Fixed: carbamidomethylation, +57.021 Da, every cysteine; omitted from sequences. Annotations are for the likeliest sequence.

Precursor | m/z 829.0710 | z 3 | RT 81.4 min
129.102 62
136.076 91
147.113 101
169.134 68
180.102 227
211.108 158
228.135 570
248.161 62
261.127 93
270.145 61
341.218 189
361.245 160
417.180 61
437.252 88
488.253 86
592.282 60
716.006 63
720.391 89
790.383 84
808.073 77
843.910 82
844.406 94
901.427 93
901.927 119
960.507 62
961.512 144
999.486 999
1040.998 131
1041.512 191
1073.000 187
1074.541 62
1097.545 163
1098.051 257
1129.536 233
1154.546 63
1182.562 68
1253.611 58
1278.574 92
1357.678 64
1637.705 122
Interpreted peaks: [(147.11, "y1 +K"), (248.16, "y2 +T"), (361.25, "y3 +L"), (720.39, "y6 +PFD"), (1357.68, "y11"), (843.91, "y14^2+ +EAE"), (901.43, "y15^2+ +D"), (1073.00, "y18^2+ +M[+15.9949]PV"), (1129.54, "y19^2+ +I"), (228.14, "b2 +VQ"), (341.22, "b3 +I"), (488.25, "b4 +M[+15.9949]"), (999.49, "b9"), (129.10, "y1-H2O"), (1041.00, "y18-CH4SO^2+"), (1097.55, "y19-CH4SO^2+"), (211.11, "b2-NH3"), (261.13, "IM[+15.9949] internal"), (136.08, "immonium Y"), (844.41, "y14^2+ isotope"), (901.93, "y15^2+ isotope"), (1098.05, "y19-CH4SO^2+ isotope")]
Peptide call: VQIM[+15.9949]PVDEAEGYRFNPFDLTK
Reliability: high
Mods: oxidation on M4
Calculated mass: 2484.1995 Da
Error: -3.4 ppm
Bond coverage: 11 of 20
Measured neutral mass: 2484.191 Da
Order taken from the database: V1-Q2, P5-V6, E8-A9, G11-N15, P16-D18

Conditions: The protease here was trypsin. Peptides were fragmented with HCD and the spectra were recorded on Q Exactive.